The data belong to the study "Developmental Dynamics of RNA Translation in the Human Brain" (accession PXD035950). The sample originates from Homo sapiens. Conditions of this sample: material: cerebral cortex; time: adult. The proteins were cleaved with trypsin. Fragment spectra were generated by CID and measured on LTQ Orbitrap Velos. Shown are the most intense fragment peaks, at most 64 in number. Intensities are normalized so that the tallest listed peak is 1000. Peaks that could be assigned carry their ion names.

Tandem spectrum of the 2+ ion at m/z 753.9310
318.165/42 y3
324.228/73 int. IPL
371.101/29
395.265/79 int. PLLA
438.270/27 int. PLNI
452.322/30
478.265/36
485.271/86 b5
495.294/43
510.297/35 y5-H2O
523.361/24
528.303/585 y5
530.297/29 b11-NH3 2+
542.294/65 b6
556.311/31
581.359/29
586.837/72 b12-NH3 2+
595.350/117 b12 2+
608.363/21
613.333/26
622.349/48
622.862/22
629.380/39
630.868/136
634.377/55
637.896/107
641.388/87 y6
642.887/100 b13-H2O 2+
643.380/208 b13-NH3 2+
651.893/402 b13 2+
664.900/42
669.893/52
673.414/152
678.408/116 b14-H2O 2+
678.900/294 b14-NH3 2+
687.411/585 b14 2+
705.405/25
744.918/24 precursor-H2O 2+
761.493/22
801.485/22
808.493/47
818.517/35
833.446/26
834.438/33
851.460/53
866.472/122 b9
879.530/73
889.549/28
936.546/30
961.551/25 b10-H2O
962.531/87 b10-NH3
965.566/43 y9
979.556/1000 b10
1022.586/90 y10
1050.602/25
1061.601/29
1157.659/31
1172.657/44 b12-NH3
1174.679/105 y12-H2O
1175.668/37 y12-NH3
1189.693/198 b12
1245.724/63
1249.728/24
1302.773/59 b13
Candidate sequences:
1) KEGGLGPLNIPLLAD (99%)
Mods: none | Formula: C68H115N17O21 | Precursor mass error: +1.4 ppm | Share of listed intensity explained: 77% | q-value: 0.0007 | Protein match: Peroxiredoxin-2 (PRDX2, P32119)